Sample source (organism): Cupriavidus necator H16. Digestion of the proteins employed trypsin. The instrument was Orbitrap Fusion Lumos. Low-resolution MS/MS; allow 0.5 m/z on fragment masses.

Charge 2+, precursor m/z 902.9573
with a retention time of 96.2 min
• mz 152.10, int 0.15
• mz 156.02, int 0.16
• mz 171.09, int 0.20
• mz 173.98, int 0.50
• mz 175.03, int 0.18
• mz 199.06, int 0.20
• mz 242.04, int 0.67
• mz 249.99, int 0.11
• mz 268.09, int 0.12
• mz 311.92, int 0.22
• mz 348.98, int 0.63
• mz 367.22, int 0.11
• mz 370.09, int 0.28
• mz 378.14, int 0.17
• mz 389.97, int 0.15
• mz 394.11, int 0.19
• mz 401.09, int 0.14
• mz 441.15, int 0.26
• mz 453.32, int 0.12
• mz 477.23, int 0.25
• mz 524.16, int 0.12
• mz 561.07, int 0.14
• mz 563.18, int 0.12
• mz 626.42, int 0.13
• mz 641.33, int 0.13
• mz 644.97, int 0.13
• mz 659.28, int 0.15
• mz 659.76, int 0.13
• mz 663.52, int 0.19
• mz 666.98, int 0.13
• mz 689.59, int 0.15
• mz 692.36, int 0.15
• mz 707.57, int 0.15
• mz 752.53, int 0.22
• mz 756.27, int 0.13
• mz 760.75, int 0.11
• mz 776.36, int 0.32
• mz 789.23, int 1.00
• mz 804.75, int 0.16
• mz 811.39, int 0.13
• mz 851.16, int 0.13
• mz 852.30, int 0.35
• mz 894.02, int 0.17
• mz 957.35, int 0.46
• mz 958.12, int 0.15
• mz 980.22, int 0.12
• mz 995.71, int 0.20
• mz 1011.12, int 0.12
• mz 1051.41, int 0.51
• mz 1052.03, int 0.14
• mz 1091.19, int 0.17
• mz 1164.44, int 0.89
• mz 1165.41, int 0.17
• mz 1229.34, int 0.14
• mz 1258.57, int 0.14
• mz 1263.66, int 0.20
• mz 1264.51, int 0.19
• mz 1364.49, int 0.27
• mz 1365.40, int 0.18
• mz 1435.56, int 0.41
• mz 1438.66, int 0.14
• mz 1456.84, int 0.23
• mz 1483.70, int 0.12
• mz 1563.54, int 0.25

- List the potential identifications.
  IQQATVLFDPETGETR
Certainty: 99%
Competing matches: n/a

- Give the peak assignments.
  175.03 [y1] | 242.04 [b2] | 370.09 [b3] | 441.15 [b4] | 524.16 [b5-H2O] | 563.18 [y5] | 641.33 [b6] | 692.36 [y6] | 789.23 [y7] | 894.02 [prec-H2O++] | 1051.41 [y9] | 1164.44 [y10] | 1165.41 [y10 13C] | 1263.66 [y11] | 1264.51 [y11 13C] | 1364.49 [y12] | 1365.40 [y12 13C] | 1435.56 [y13] | 1563.54 [y14]

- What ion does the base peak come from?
  Assignment for m/z 789.23: y7, i.e. the last 7 residues (PETGETR), charge 1+.